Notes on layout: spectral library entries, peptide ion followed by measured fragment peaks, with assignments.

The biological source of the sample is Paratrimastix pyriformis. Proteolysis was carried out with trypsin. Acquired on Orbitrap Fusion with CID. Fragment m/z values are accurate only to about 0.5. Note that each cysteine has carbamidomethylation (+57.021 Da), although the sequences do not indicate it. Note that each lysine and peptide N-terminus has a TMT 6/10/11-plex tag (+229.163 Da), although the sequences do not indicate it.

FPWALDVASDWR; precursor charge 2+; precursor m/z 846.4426
[
247.17 | 466;
344.15 | 666 y2-NH3;
349.21 | 1078 a1;
361.23 | 7558 y2;
376.57 | 574;
377.30 | 2585 b1;
452.16 | 485;
589.99 | 513;
645.58 | 630;
649.79 | 486;
693.10 | 474;
714.92 | 486;
715.57 | 918;
731.41 | 1665 b4;
733.38 | 4355 y6;
734.40 | 556 y6+i;
735.25 | 625;
737.79 | 619;
748.86 | 699;
756.29 | 583;
771.47 | 669;
779.69 | 544;
783.61 | 1232;
784.67 | 542;
785.90 | 473;
790.23 | 515;
792.42 | 529;
808.86 | 790;
812.50 | 767;
815.80 | 674;
825.42 | 501;
828.52 | 1354;
829.28 | 652;
833.23 | 618;
834.99 | 715;
837.37 | 619;
838.18 | 479;
864.50 | 576;
871.38 | 485;
900.49 | 1832;
902.13 | 571;
916.63 | 473;
927.71 | 1002;
955.56 | 676;
957.00 | 1214;
958.39 | 547;
959.48 | 3742 b6;
961.56 | 869 y8;
977.81 | 478;
1032.52 | 732 y9;
1046.30 | 469;
1093.47 | 507;
1129.70 | 586 b8;
1170.72 | 1268;
1175.40 | 525;
1176.39 | 1139;
1178.02 | 532;
1216.97 | 558;
1315.84 | 6581 y11;
1316.86 | 1082 y11+i;
1331.84 | 9999 b10;
1332.89 | 675 b10+i;
1427.90 | 519;
1445.00 | 688
]
Certainty: 0.99

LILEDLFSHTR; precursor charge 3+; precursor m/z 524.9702
[
175.18 | 513 y1;
201.22 | 408;
207.19 | 710 y3²⁺;
227.15 | 527;
230.31 | 361;
233.21 | 471;
235.20 | 216;
241.74 | 331;
245.17 | 649;
250.81 | 1267 y4²⁺;
261.19 | 272;
276.25 | 1243 y2;
315.42 | 793;
324.32 | 3029 y5²⁺;
343.34 | 617 b1;
349.91 | 406;
358.18 | 750;
371.86 | 1234 y6-H2O²⁺;
380.96 | 4819 y6²⁺;
395.31 | 258 y3-H2O;
407.50 | 457;
413.25 | 2693 y3;
414.24 | 471 y3+i;
429.47 | 510;
438.45 | 3000 y7²⁺;
456.36 | 3061 b2;
457.39 | 527 b2+i;
463.97 | 713 b6²⁺;
482.28 | 554 y4-H2O;
483.34 | 327;
493.88 | 414;
500.26 | 9267 y4;
501.27 | 2379 y4+i;
502.84 | 752 y8²⁺;
507.15 | 242;
513.15 | 1382;
519.12 | 7280 parent-H2O³⁺;
569.39 | 3559 b3;
570.46 | 1001 b3+i;
581.11 | 547;
599.29 | 216;
629.34 | 679 y5-H2O;
630.41 | 375;
635.58 | 349;
640.60 | 807 b9-H2O²⁺;
647.28 | 8930 y5;
648.36 | 2868 y5+i;
649.54 | 989;
698.41 | 2401 b4;
699.53 | 1260 b4+i;
700.50 | 746;
708.70 | 502;
760.40 | 838 y6;
761.40 | 287 y6+i;
812.78 | 622;
813.55 | 9999 b5;
814.70 | 4284 b5+i;
875.45 | 935 y7;
876.52 | 435 y7+i;
926.61 | 3833 b6;
927.83 | 2286;
1004.43 | 216 y8;
1073.63 | 391 b7;
1074.59 | 241 b7+i
]
Certainty: 0.99

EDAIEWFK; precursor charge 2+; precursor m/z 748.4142
[
230.31 | 1328;
331.21 | 830 a1;
359.19 | 1627 b1;
376.28 | 4357 y1;
470.95 | 619;
474.18 | 9999 b2;
475.24 | 2268 b2+i;
479.42 | 685;
523.30 | 4877 y2;
524.25 | 669 y2+i;
529.40 | 541;
545.18 | 4343 b3;
588.35 | 1334;
589.44 | 550;
629.06 | 1290;
630.35 | 1128 a4;
658.28 | 4926 b4;
669.19 | 544;
671.11 | 458;
674.61 | 1144;
709.39 | 8222 y3;
710.37 | 781 y3+i;
711.96 | 1850;
719.34 | 1889;
720.36 | 537;
736.37 | 904;
739.25 | 5327 parent-H2O²⁺;
740.32 | 597;
742.17 | 2158;
753.49 | 698;
759.28 | 514 a5;
762.95 | 677;
765.35 | 774;
786.61 | 559;
787.40 | 7538 b5;
819.29 | 920;
820.43 | 1880 y4-H2O;
821.49 | 627;
828.53 | 777;
838.39 | 5668 y4;
839.42 | 448 y4+i;
884.88 | 1468;
929.39 | 507;
934.55 | 487 y5-NH3;
945.51 | 823;
951.47 | 2964 y5;
957.79 | 488;
973.40 | 3340 b6;
1022.58 | 8754 y6;
1023.26 | 774;
1023.90 | 720;
1057.47 | 691;
1120.61 | 2678 b7;
1137.64 | 2578 y7;
1138.69 | 1187 y7+i;
1266.87 | 1504;
1285.72 | 690;
1286.79 | 762;
1323.77 | 576;
1337.74 | 2171;
1338.72 | 1891;
1340.81 | 3542;
1341.81 | 5600;
1342.75 | 562
]
Certainty: 0.99

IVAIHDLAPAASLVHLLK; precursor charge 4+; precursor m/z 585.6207
[
251.28 | 148;
253.18 | 170;
370.50 | 1018 y4²⁺;
376.34 | 1109 y1;
377.36 | 166 y1+i;
382.51 | 1200 b5²⁺;
403.93 | 156;
422.24 | 106;
426.82 | 540;
440.02 | 5717 b6²⁺;
442.35 | 126;
457.90 | 211;
482.60 | 914;
489.36 | 2583 y2;
490.34 | 632 y2+i;
491.24 | 136;
495.52 | 194;
496.52 | 4721 b7²⁺;
513.33 | 564 b3;
514.33 | 136 b3+i;
517.74 | 184;
518.57 | 110;
519.93 | 173;
522.94 | 325;
532.11 | 8227 b8²⁺;
533.66 | 168;
539.30 | 232;
555.35 | 154;
556.29 | 160;
570.94 | 223;
572.27 | 1206 y14³⁺;
574.04 | 168;
602.43 | 1307 y3;
603.51 | 389 y3+i;
616.06 | 260 b10²⁺;
617.99 | 2129 b16³⁺;
619.38 | 106;
626.41 | 1625 b4;
627.58 | 549 b4+i;
630.72 | 264;
638.90 | 414;
639.77 | 9999 y10²⁺;
651.58 | 373 b11²⁺;
652.31 | 121;
655.64 | 533;
666.03 | 108;
675.39 | 3112 y11²⁺;
686.22 | 1086;
694.90 | 418 b12²⁺;
695.66 | 272;
729.34 | 109;
731.81 | 1706 y12²⁺;
737.63 | 143;
739.45 | 1059 y4;
740.53 | 440 y4+i;
742.73 | 1618;
751.78 | 476;
789.50 | 3081;
792.42 | 101;
801.34 | 1454 b14²⁺;
838.87 | 373;
902.55 | 143;
1062.63 | 284 b8;
1063.66 | 173 b8+i
]
Certainty: 0.99